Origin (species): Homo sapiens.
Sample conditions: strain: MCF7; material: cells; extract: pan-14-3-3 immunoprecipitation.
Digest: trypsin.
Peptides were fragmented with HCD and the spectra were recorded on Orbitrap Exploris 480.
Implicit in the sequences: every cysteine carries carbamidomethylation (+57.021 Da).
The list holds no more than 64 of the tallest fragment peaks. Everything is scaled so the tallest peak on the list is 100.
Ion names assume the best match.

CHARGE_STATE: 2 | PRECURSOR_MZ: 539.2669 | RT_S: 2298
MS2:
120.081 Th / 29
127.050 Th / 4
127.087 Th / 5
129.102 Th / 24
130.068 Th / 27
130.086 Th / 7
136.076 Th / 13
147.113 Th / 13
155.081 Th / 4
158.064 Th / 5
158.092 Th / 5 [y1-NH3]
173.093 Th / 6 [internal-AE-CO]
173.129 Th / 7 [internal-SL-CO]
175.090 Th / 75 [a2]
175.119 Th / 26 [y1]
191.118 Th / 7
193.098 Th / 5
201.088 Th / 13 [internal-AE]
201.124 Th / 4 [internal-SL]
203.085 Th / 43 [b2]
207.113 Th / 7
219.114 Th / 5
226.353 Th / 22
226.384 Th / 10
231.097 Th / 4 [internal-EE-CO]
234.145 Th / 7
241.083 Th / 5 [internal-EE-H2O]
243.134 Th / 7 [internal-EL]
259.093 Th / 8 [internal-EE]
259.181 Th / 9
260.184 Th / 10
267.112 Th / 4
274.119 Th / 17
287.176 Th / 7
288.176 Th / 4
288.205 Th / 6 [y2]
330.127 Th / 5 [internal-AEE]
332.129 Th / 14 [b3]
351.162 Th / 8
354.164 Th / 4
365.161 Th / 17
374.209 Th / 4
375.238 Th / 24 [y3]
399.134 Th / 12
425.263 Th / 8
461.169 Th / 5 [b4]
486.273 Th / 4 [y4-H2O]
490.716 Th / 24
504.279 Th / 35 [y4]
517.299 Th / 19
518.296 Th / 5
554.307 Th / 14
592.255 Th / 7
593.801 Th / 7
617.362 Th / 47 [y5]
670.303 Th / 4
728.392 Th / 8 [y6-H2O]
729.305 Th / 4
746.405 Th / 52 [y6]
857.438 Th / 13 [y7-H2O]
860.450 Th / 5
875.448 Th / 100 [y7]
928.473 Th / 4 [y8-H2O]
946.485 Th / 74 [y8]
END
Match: MAEELESLR
Reliability: 0.99
Other candidates: -
Molecular formula: C44H76N12O17S
Calculated monoisotopic mass: 1076.5172 Da
Error: +1.9 ppm
Bonds covered: 8 of 8
Source protein: Serine/threonine-protein kinase MRCK gamma (CDC42BPG, Q6DT37)
Species: Homo sapiens
Measured neutral mass: 1076.519 Da
Residues whose order the peaks leave open: none